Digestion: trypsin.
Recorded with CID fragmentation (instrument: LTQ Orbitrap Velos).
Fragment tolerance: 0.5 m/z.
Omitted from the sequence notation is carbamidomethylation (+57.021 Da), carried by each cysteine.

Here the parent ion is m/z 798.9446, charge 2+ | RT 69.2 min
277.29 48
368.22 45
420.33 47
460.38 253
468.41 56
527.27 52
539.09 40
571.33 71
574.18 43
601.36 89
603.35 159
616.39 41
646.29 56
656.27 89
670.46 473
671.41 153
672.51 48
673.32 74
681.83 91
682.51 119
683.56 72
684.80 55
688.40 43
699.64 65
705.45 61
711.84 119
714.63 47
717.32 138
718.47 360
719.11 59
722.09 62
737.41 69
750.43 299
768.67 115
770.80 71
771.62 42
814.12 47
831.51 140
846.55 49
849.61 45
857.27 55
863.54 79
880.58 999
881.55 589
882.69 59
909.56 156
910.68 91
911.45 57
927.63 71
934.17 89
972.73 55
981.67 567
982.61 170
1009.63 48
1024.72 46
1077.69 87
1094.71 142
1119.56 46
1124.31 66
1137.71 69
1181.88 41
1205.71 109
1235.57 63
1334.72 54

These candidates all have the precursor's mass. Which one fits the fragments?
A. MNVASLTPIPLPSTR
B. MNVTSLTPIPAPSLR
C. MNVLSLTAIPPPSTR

A. How many b and y ions does each candidate match? 12 for A, 1 for B and 3 for C.

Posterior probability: 99%
Matched peaks:
- y4, 460.38
- b6, 616.39
- y6, 670.46
- y6 13C, 671.41
- b7, 717.32
- y8-NH3, 863.54
- y8, 880.58
- y8 13C, 881.55
- b9-H2O, 909.56
- b9-H2O 13C, 910.68
- b9, 927.63
- y9, 981.67
- y9 13C, 982.61
- b10, 1024.72
- y10-NH3, 1077.69
- y10, 1094.71
- b11, 1137.71
- y11, 1181.88
- y13-NH3, 1334.72